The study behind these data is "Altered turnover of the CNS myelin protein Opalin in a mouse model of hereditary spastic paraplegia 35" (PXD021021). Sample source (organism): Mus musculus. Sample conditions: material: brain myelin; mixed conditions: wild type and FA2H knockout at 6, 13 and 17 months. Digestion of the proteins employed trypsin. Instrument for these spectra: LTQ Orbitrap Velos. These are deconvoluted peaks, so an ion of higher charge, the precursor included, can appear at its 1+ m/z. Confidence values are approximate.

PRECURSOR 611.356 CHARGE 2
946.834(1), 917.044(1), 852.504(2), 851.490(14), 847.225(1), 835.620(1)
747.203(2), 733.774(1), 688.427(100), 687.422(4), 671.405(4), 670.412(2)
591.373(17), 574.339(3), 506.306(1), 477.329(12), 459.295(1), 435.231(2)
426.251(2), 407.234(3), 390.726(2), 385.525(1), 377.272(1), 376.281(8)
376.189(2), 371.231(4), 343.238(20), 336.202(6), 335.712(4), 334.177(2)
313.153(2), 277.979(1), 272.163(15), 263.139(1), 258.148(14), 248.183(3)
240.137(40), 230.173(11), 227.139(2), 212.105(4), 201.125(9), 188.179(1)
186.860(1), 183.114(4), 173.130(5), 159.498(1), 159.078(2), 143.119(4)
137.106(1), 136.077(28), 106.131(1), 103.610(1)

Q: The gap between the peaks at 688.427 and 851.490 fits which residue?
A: The observed gap, 163.063, agrees with the residue mass of tyrosine (Y), 163.063.

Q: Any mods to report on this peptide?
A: Yes, specifically a TMT 6/10/11-plex tag on K9.

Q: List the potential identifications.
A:
  VTGLYPNTK[TMT6plex]: 99%

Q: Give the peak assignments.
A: 136.077 [Y immonium], 159.078 [int TG], 173.130 [a(2)+], 183.114 [b(2)-H2O+], 201.125 [b(2)+], 212.105 [int PN], 230.173 [tag ion], 240.137 [b(3)-H2O+], 258.148 [b(3)+], 272.163 [int TGL], 313.153 [int PNT], 334.177 [int GLY], 335.712 [y(4)-H2O++], 336.202 [y(4)-NH3++], 343.238 [a(4)+], 371.231 [b(4)+], 376.281 [y(1)+], 426.251 [y(5)++], 435.231 [int TGLY], 477.329 [y(2)+], 591.373 [y(3)+], 670.412 [y(4)-H2O+], 671.405 [y(4)-NH3+], 688.427 [y(4)+], 851.490 [y(5)+]

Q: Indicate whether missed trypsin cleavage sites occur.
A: Count: 0.

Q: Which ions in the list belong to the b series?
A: b2, b3 and b4.

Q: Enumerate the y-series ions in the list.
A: y1, y2, y3, y4 and y5.

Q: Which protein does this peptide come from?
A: Contactin-2 (Cntn2, Q61330), residues 877 to 885.